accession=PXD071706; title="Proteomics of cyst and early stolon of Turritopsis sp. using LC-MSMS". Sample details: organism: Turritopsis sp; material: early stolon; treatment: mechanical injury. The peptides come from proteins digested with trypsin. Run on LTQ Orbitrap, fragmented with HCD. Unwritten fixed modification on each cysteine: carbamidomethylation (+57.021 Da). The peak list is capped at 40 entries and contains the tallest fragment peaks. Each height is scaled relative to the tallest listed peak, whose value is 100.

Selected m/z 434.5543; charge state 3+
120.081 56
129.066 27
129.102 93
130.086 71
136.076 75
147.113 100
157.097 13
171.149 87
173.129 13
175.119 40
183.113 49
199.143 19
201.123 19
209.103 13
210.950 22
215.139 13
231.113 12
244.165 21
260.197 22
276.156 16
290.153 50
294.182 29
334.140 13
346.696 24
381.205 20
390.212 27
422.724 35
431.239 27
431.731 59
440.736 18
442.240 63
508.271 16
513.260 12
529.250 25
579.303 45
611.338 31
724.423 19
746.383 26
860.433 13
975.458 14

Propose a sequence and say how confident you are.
{"VVGADNSEVHFK": "99%"}

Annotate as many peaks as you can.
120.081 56 F immonium
129.066 27 n/a
129.102 93 y1-H2O
130.086 71 y1-NH3
136.076 75 n/a
147.113 100 y1
157.097 13 n/a
171.149 87 a2
173.129 13 n/a
175.119 40 n/a
183.113 49 n/a
199.143 19 b2
201.123 19 n/a
209.103 13 n/a
210.950 22 n/a
215.139 13 n/a
231.113 12 n/a
244.165 21 n/a
260.197 22 n/a
276.156 16 n/a
290.153 50 n/a
294.182 29 y2
334.140 13 n/a
346.696 24 n/a
381.205 20 n/a
390.212 27 n/a
422.724 35 n/a
431.239 27 y3
431.731 59 n/a
440.736 18 n/a
442.240 63 n/a
508.271 16 n/a
513.260 12 n/a
529.250 25 n/a
579.303 45 n/a
611.338 31 n/a
724.423 19 n/a
746.383 26 y6
860.433 13 y7
975.458 14 y8

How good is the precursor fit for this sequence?
Calculation gives m/z 434.5543, hence an error of -0.1 ppm.